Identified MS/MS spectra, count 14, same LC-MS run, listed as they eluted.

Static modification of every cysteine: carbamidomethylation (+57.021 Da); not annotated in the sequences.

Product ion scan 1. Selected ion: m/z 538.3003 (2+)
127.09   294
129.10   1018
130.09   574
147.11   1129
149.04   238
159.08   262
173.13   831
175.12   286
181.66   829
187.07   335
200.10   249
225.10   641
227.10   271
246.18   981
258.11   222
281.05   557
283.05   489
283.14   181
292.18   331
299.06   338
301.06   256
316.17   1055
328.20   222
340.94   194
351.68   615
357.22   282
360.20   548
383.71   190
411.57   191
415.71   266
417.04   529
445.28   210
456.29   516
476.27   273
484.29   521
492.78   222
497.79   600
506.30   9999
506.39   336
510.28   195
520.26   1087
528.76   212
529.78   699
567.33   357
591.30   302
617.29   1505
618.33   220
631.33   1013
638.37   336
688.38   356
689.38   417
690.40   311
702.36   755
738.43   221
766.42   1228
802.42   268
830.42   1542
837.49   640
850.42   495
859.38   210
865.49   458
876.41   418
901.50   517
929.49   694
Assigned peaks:
* 147.11 = y1
* 246.18 = y2
* 445.28 = y4
* 484.29 = b4
* 631.33 = b5
* 316.17 = b5^2
* 702.36 = b6
* 351.68 = b6^2
* 830.42 = b7
* 415.71 = b7^2
* 929.49 = b8
* 129.10 = y1-18
* 130.09 = y1-17
* 802.42 = y7-18
* 567.33 = b5-64
* 638.37 = b6-64
* 766.42 = b7-64
* 865.49 = b8-64
* 357.22 = a3
* 456.29 = a4
* 901.50 = a8
* 506.30 = precursor-64^2
* 529.78 = precursor-17^2
Shortlist:
1) RVEVM[+15.9949]AQVK, probability 0.99
Theoretical neutral mass: 1074.5856 Da | From protein: Polyphosphate kinase (ppk, P9WHV9) | Organism: Mycobacterium tuberculosis | Order not fixed by the main ion series: R1-V4

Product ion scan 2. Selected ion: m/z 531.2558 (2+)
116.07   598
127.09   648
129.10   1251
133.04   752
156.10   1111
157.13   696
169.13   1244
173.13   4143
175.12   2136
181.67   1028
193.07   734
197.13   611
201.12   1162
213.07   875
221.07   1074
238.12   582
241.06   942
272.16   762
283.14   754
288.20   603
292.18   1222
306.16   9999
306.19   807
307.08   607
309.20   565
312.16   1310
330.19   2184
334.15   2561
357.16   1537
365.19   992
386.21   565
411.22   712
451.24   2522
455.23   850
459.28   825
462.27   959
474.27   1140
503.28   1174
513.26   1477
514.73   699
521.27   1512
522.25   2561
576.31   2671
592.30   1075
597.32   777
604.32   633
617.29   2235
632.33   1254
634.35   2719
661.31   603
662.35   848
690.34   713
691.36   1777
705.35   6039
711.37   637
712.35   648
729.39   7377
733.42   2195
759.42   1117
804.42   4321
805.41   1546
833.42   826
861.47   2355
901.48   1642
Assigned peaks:
* 175.12 = y1
* 462.27 = y4
* 576.31 = y5
* 705.35 = y6
* 804.42 = y7
* 901.48 = y8
* 451.24 = y8^2
* 357.16 = b3
* 133.04 = a1
* 522.25 = precursor-18^2
Shortlist:
1) CPVENSLSR, probability 0.99
Theoretical neutral mass: 1060.4971 Da | From protein: Exopolysaccharide phosphotransferase CpsY (cpsY, P9WGD1) | Organism: Mycobacterium tuberculosis | Order not fixed by the main ion series: S6-S8

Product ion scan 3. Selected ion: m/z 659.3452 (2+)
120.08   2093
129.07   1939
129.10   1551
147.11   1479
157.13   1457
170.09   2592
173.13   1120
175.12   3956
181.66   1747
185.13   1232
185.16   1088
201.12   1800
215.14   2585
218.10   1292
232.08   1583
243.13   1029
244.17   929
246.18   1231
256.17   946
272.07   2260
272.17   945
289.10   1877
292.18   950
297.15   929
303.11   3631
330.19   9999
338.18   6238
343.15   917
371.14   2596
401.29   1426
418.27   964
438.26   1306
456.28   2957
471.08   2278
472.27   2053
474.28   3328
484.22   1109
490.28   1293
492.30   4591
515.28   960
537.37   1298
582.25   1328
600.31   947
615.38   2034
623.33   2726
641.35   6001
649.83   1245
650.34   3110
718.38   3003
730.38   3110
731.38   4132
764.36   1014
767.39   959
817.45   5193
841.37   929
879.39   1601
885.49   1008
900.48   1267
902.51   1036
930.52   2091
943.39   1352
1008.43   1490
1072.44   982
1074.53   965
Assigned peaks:
* 147.11 = y1
* 246.18 = y2
* 418.27 = y4
* 718.38 = y7
* 817.45 = y8
* 930.52 = y9
* 289.10 = b2
* 129.10 = y1-18
* 515.28 = y5-18
* 272.07 = b2-17
* 371.14 = b3-17
* 484.22 = b4-17
* 767.39 = b7-18
* 650.34 = precursor-18^2
Shortlist:
1) QCVIVANDATVK, probability 0.99
Theoretical neutral mass: 1316.6758 Da | From protein: Biotin-dependent 3-methylcrotonyl-coenzyme A carboxylase beta1 subunit (accD1, I6YDK7) | Organism: Mycobacterium tuberculosis | Order not fixed by the main ion series: Q1-C2, A6-D8, A9-T10

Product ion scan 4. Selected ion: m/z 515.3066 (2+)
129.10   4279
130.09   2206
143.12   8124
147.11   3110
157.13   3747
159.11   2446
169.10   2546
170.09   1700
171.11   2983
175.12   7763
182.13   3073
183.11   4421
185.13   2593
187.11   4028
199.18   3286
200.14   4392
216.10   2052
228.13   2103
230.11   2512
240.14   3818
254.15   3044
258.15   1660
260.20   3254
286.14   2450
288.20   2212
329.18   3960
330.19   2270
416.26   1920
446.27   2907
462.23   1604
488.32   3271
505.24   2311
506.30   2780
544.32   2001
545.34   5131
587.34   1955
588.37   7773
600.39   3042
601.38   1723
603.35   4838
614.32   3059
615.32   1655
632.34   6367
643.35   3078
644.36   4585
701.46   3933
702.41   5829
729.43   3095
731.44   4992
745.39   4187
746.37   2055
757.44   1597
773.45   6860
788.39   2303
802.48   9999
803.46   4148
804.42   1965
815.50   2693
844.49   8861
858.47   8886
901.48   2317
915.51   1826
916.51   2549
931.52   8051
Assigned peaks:
* 175.12 = y1
* 446.27 = y4
* 545.34 = y5
* 731.44 = y7
* 802.48 = y8
* 228.13 = b2
* 200.14 = a2
* 506.30 = precursor-18^2
Shortlist:
1) QVASVVTLGR, probability 0.99
Theoretical neutral mass: 1028.5978 Da | From protein: Lipoprotein LpqB (lpqB, P9WK37) | Organism: Mycobacterium tuberculosis | Order not fixed by the main ion series: Q1-V2, S4-V5, T7-G9
Probable co-eluting peptide: VSAAVDTVLR, charge 2, m/z 515.80; its peaks: b2 187.11, b3 258.15, y2 288.20, b4 329.18, y4 488.32, y5 603.35, y6 702.41, y7 773.45, y8 844.49, y9 931.52

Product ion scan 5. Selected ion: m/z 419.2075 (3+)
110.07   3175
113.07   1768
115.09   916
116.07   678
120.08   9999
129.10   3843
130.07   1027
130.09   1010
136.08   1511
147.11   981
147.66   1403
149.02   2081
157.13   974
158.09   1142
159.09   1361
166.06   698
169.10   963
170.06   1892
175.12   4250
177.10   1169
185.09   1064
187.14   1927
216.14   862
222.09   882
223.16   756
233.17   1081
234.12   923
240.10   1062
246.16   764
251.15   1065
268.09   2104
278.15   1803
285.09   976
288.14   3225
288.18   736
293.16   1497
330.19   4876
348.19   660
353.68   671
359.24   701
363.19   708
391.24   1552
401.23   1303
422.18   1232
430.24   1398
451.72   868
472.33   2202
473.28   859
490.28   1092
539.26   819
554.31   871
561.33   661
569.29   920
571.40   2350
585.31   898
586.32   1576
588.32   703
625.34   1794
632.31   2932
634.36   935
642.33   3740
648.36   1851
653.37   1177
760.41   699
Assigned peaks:
* 175.12 = y1
* 430.24 = y4
* 642.33 = y6
* 158.09 = y1-17
* 159.09 = Imm-W
Shortlist:
1) WDPSKPDGTPR, probability 0.90
Theoretical neutral mass: 1254.5993 Da | From protein: GDP-L-fucose synthase (epiA, P71791) | Organism: Mycobacterium tuberculosis | Order not fixed by the main ion series: W1-K5, P6-D7, G8-P10

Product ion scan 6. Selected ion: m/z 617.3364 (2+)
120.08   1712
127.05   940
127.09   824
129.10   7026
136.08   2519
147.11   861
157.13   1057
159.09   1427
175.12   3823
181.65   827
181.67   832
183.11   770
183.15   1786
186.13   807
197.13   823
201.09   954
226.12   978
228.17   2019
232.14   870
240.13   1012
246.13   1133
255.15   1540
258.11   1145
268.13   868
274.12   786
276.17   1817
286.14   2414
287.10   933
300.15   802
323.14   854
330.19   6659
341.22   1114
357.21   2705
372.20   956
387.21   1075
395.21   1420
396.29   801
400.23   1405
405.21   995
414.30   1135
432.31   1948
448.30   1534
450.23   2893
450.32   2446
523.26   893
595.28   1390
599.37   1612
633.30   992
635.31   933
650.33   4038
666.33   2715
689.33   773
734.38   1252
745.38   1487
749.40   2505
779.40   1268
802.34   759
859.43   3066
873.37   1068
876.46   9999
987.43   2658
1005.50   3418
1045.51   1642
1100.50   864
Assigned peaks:
* 175.12 = y1
* 232.14 = y2
* 395.21 = y3
* 595.28 = y5
* 666.33 = y6
* 876.46 = y8
* 1005.50 = y9
* 228.17 = b2
* 357.21 = b3
* 859.43 = y8-17
* 136.08 = Imm-Y
Shortlist:
1) VKEPIAAEYGR selected as M+1, probability 0.90
Theoretical neutral mass: 1231.6561 Da | Order not fixed by the main ion series: V1-K2, P4-I5, A7-E8
Probable co-eluting peptide: GDNVAEGYWNKPDETR, charge 3, m/z 617.62; its peaks: y2 276.17, b3 287.10, y3 405.21, y6 745.38, y8 1045.51

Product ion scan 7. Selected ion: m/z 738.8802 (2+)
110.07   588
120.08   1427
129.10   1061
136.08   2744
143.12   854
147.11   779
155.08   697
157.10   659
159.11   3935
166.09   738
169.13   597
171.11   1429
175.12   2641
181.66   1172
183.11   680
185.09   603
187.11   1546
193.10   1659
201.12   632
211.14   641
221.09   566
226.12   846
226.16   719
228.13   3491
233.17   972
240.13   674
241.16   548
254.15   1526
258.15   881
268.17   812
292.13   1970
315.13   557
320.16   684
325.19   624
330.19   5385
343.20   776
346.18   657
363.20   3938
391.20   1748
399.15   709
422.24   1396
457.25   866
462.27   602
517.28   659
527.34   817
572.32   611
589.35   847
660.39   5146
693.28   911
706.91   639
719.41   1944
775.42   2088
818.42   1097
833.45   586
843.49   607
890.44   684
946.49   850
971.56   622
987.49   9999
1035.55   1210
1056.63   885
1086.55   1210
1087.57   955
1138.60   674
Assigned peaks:
* 175.12 = y1
* 589.35 = y5
* 660.39 = y6
* 775.42 = y7
* 890.44 = y8
* 987.49 = y9
* 1086.55 = y10
* 171.11 = b2
* 228.13 = b3
* 391.20 = b4
* 572.32 = y5-17
* 143.12 = a2
* 363.20 = a4
* 268.17 = int(APV)
* 292.13 = int(AGY)
* 320.16 = int(GYV)
* 399.15 = int(PDDA)
* 120.08 = Imm-F
* 136.08 = Imm-Y
Shortlist:
1) VAGYVPDDAPVAFR, probability 0.99
Theoretical neutral mass: 1475.7409 Da | From protein: Putative succinate-semialdehyde dehydrogenase [NADP(+)] 2 (aldC, O33340) | Organism: Mycobacterium tuberculosis | Order not fixed by the main ion series: V1-A2, P10-F13
Probable co-eluting peptide: SVVGVTTNPSIFQK, charge 2, m/z 738.91; its peaks: y1 147.11, b2 187.11, b4 343.20, y3 422.24, y6 719.41, y7 833.45, y9 1035.55

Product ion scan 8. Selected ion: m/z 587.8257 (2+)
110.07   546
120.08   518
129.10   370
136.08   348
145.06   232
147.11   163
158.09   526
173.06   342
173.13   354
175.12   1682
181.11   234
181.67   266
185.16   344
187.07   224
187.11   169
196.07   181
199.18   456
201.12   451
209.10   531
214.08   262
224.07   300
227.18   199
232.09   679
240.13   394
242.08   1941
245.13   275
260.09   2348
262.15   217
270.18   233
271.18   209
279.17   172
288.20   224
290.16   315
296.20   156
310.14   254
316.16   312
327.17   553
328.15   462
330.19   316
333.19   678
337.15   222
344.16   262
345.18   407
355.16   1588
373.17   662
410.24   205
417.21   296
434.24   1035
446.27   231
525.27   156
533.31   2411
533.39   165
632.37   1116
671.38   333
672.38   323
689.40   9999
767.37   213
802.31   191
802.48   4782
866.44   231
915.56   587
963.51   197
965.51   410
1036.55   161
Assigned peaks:
* 175.12 = y1
* 262.15 = y2
* 333.19 = y3
* 434.24 = y4
* 533.31 = y5
* 632.37 = y6
* 689.40 = y7
* 802.48 = y8
* 915.56 = y9
* 173.06 = b2
* 260.09 = b3
* 373.17 = b4
* 158.09 = y1-17
* 245.13 = y2-17
* 316.16 = y3-17
* 417.21 = y4-17
* 671.38 = y7-18
* 242.08 = b3-18
* 355.16 = b4-18
* 525.27 = b6-18
* 145.06 = a2
* 232.09 = a3
* 345.18 = a4
* 173.13 = int(SL-28)
* 199.18 = int(LL-28)
* 201.12 = int(SL)
* 227.18 = int(LL)
* 270.18 = int(LGV)
Shortlist:
1) DGSLLGVVTASR, probability 0.99
Theoretical neutral mass: 1173.6354 Da | From protein: Conserved protein (Rv2683, I6X540) | Organism: Mycobacterium tuberculosis | Order not fixed by the main ion series: D1-G2

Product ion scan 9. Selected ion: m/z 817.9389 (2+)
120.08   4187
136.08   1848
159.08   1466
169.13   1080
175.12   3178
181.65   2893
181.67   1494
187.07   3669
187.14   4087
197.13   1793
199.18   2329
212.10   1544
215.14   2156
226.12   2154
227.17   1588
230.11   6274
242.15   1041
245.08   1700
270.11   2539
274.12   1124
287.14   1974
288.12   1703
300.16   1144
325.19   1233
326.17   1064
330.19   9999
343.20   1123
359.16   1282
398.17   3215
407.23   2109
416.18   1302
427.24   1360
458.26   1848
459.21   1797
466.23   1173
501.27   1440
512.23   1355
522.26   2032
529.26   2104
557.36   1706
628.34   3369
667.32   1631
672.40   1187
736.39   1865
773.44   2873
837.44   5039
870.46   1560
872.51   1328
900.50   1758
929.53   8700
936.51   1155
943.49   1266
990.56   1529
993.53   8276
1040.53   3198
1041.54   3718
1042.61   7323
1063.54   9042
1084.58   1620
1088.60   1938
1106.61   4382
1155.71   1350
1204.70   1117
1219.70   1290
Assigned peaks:
* 407.23 = y3
* 522.26 = y4
* 736.39 = y6
* 837.44 = y7
* 936.51 = y8
* 993.53 = y9
* 1106.61 = y10
* 1219.70 = y11
* 187.07 = b2
* 288.12 = b3
* 416.18 = b4
* 529.26 = b5
* 458.26 = y4-64
* 773.44 = y7-64
* 872.51 = y8-64
* 929.53 = y9-64
* 1088.60 = y10-18
* 270.11 = b3-18
* 398.17 = b4-18
* 512.23 = b5-17
* 159.08 = a2
* 501.27 = a5
* 325.19 = int(TQI-18)
* 343.20 = int(TQI)
* 359.16 = int(ETQ)
Shortlist:
1) GETQILGVTTLDM[+15.9949]IK, probability 0.99
Theoretical neutral mass: 1633.8597 Da | From protein: Polyribonucleotide nucleotidyltransferase (pnp, P9WI57) | Organism: Mycobacterium tuberculosis | Order not fixed by the main ion series: G1-E2, T10-L11, M13-K15

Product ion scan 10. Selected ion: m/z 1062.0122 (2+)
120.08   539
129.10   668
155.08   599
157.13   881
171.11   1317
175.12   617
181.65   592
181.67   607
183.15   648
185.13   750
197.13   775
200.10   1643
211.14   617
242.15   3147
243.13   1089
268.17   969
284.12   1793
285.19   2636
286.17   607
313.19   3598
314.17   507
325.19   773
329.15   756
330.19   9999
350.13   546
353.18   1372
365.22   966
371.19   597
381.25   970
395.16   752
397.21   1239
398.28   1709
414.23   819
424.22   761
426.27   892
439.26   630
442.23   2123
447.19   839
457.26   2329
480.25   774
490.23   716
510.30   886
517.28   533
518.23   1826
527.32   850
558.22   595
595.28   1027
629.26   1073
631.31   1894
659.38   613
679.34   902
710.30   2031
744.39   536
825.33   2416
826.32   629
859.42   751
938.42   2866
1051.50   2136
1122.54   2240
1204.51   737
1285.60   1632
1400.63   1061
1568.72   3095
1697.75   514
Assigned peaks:
* 365.22 = y3
* 480.25 = y4
* 595.28 = y5
* 710.30 = y6
* 825.33 = y7
* 938.42 = y8
* 1051.50 = y9
* 1122.54 = y10
* 1285.60 = y11
* 1400.63 = y12
* 1568.72 = y14
* 1697.75 = y15
* 171.11 = b2
* 242.15 = b3
* 313.19 = b4
* 426.27 = b5
* 129.10 = y1-18
* 285.19 = a4
* 398.28 = a5
* 200.10 = int(GAA)
* 284.12 = int(PAD)
* 314.17 = int(ALE)
* 350.13 = int(ADY)
* 447.19 = int(PADY)
* 518.23 = int(PADYA)
* 631.31 = int(PADYAL)
* 120.08 = Imm-F
Shortlist:
1) LGAALEPADYALLDDDDFAK, probability 0.99
Theoretical neutral mass: 2122.0106 Da | From protein: Proline--tRNA ligase (proS, P9WFT9) | Organism: Mycobacterium tuberculosis | Order not fixed by the main ion series: L1-G2, P7-A8, F18-K20

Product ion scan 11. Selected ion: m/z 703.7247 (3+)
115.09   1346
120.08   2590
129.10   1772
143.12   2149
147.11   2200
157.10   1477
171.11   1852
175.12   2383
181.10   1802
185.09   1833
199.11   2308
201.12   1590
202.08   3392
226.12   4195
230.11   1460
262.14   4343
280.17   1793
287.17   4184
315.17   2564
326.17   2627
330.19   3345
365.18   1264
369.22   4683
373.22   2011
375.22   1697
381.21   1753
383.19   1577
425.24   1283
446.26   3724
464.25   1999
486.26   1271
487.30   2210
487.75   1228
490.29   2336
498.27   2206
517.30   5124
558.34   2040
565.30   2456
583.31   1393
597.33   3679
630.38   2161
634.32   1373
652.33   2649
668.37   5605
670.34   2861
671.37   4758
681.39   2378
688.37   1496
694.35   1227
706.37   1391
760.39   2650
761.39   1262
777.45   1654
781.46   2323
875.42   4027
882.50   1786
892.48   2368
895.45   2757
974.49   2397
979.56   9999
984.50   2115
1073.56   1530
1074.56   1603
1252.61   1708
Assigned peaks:
* 175.12 = y1
* 369.22 = y3
* 498.27 = y4
* 597.33 = y5
* 668.37 = y6
* 781.46 = y7
* 882.50 = y8
* 979.56 = y9
* 490.29 = y9^2
* 706.37 = b7
* 688.37 = b7-18
* 326.17 = int(PVE)
* 425.24 = int(PVEV)
Shortlist:
1) LTSYGALPVEVPTIAVEPPR, probability 0.90
Theoretical neutral mass: 2108.1518 Da | From protein: Probable uroporphyrin-III C-methyltransferase HemD (Uroporphyrinogen III methylase) (Urogen III methylase) (SUMT) (Urogen III methylase) (UROM) (hemD, Q6MX34) | Organism: Mycobacterium tuberculosis | Order not fixed by the main ion series: L1-L7, P8-V11
Probable co-eluting peptide: SGGIVTQEAPIHVSNVM[+15.9949]VVDSDGKPTR, charge 4, m/z 703.11; its peaks: b3 202.08, b4 315.17, y3 373.22, y5 558.34, y7 760.39, y8 875.42, y9 974.49, y10 1073.56

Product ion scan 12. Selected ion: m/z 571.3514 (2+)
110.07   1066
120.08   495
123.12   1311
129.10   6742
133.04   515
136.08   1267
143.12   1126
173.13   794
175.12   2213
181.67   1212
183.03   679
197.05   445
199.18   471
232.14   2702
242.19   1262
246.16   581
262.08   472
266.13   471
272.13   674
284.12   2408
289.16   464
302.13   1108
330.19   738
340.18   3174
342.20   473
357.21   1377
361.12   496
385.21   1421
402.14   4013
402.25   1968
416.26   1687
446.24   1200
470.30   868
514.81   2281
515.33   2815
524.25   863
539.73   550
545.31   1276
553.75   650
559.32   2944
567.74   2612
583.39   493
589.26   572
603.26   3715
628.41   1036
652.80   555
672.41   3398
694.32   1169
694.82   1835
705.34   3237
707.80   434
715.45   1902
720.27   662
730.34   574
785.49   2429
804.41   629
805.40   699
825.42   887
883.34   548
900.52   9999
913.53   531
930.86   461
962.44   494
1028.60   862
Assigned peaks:
* 175.12 = y1
* 232.14 = y2
* 446.24 = y4
* 559.32 = y5
* 672.41 = y6
* 785.49 = y7
* 900.52 = y8
* 514.81 = y9^2
* 242.19 = b2
* 357.21 = b3
* 470.30 = b4
* 342.20 = int(DLL)
* 385.21 = int(IVDG)
Shortlist:
1) IKDLLIVDGR, probability 0.99
Theoretical neutral mass: 1140.6867 Da | From protein: Long-chain-fatty-acid--AMP ligase FadD26 (fadD26, P9WQ43) | Organism: Mycobacterium tuberculosis | Order not fixed by the main ion series: V7-D8

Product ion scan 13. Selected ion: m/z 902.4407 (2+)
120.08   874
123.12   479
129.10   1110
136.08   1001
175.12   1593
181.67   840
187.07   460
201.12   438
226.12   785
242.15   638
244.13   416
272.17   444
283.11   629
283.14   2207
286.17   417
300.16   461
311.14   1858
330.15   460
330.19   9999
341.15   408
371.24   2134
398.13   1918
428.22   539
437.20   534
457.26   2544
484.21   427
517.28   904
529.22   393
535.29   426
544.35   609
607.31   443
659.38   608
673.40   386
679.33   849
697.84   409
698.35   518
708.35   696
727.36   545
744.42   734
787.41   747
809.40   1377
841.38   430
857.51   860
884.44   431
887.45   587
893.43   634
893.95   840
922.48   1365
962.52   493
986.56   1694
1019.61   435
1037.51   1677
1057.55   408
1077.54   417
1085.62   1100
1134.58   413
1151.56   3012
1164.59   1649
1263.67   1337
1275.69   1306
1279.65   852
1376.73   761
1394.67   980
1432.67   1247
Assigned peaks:
* 175.12 = y1
* 437.20 = y3
* 708.35 = y6
* 809.40 = y7
* 922.48 = y8
* 1037.51 = y9
* 1151.56 = y10
* 1279.65 = y11
* 1394.67 = y12
* 697.84 = y12^2
* 311.14 = b2
* 283.14 = a2
* 893.43 = precursor-18^2
* 120.08 = Imm-F
* 136.08 = Imm-Y
Shortlist:
1) YFVDKNDLTTAVMMR, probability 0.99
Theoretical neutral mass: 1802.8695 Da | From protein: Uncharacterized HTH-type transcriptional regulator Rv0472c (Rv0472c, P9WMD9) | Organism: Mycobacterium tuberculosis | Order not fixed by the main ion series: Y1-F2, T10-V12
Probable co-eluting peptide: DALQLVSDDVTVLYPR, charge 2, m/z 902.48; its peaks: b2 187.07, y2 272.17, b3 300.16, b4 428.22, y10 1164.59, y11 1263.67

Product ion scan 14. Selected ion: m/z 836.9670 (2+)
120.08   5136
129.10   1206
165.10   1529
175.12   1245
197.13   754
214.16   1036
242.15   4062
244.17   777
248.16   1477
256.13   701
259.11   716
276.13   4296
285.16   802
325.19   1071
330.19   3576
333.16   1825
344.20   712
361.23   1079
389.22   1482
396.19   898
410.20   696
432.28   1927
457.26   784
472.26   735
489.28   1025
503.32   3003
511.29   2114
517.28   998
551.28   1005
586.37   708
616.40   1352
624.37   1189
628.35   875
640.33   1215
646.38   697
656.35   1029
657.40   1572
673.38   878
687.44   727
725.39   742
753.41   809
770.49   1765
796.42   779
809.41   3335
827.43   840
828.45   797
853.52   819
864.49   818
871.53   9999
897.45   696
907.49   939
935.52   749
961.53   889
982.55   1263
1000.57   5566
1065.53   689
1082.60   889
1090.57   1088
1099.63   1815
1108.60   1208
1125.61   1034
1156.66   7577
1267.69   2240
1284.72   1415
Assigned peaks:
* 248.16 = y2
* 432.28 = y4
* 503.32 = y5
* 616.40 = y6
* 687.44 = y7
* 871.53 = y9
* 1000.57 = y10
* 1099.63 = y11
* 1156.66 = y12
* 1284.72 = y13
* 242.15 = b3
* 389.22 = b4
* 517.28 = b5
* 129.10 = y1-18
* 853.52 = y9-18
* 982.55 = y10-18
* 1082.60 = y11-17
* 1267.69 = y13-17
* 656.35 = b7-17
* 214.16 = a3
* 489.28 = a5
* 828.45 = precursor-17^2
* 256.13 = int(PSA)
* 276.13 = int(FQ)
* 285.16 = int(QGV)
* 333.16 = int(FQG)
* 511.29 = int(PSAIAA)
* 120.08 = Imm-F
Shortlist:
1) AGIFQGVEPSAIAALTK, probability 0.99
Theoretical neutral mass: 1671.9196 Da | From protein: CRP-like cAMP-activated global transcriptional regulator (crp, P9WMH3) | Organism: Mycobacterium tuberculosis | Order not fixed by the main ion series: A1-I3, P9-S10, A14-L15, T16-K17

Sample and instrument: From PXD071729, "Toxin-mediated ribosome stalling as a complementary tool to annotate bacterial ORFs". organism=Mycobacterium tuberculosis H37Rv. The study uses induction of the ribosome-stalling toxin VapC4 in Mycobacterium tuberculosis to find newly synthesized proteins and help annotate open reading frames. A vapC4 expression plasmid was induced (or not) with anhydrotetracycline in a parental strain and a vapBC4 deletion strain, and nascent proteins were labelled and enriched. The sample was digested using trypsin. Tandem mass spectra were obtained on Orbitrap Eclipse.